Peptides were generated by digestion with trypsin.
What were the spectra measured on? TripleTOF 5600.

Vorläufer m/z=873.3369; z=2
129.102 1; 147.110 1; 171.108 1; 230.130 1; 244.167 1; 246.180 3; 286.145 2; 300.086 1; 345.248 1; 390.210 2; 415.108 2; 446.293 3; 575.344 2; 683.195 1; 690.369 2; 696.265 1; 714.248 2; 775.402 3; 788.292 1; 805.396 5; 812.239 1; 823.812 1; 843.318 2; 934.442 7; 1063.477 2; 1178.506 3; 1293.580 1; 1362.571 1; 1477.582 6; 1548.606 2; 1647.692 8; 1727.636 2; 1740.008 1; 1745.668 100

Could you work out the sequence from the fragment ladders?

Precursor record: m/z 873.3369 | charge 2+ | neutral mass 1744.659 Da.

y fragments, read from the C-terminus, starting with one water and one proton (19.018):
y1 147.110: +128.092 = K
y2 246.180: +99.070 = V
y3 345.248: +99.068 = V
y4 446.293: +101.045 = T
y5 575.344: +129.051 = E
y6 690.369: +115.025 = D
y7 805.396: +115.027 = D
y8 934.442: +129.046 = E
y9 1063.477: +129.035 = E
y10 1178.506: +115.029 = D
From the last y ion to the whole peptide (MH+): 567.16 = a stretch that the mass alone does not identify

Here is the b series, read from the N-terminus and starting from a proton (1.007):
b? 286.145: +285.138 = maybe E + R, or V + W; order not shown
b? 683.195: +397.050 = a stretch that the mass alone does not identify
b? 812.239: +129.044 = E

b 286.145 plus y 1178.506 differs from the neutral mass plus two protons by 282.02 = a stretch that the mass alone does not identify

These singly charged ions give only part of the sequence: <285.138><282.02>DEEDDETVVK.

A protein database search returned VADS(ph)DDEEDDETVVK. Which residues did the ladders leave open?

- VAD: calculated 285.132, observed 285.138
- S(ph)D: calculated 282.025, observed 282.02
Total: 1744.656 Da calculated, 1744.659 Da from the precursor.

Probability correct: 99%
Fragment matches: 1745.668 -> p; 934.442 -> y8; 1477.582 -> y13-H3PO4; 805.396 -> y7; 246.180 -> y2; 446.293 -> y4; 1178.506 -> y10; 1063.477 -> y9; 690.369 -> y6; 714.248 -> b7-H3PO4; 575.344 -> y5; 286.145 -> b3; 1548.606 -> y14-H3PO4; 345.248 -> y3; 147.110 -> y1; 812.239 -> b7; 823.812 -> y14(2+); 683.195 -> b6; 129.102 -> y1-H2O; 1362.571 -> y12-H3PO4; 788.292 -> y13(2+)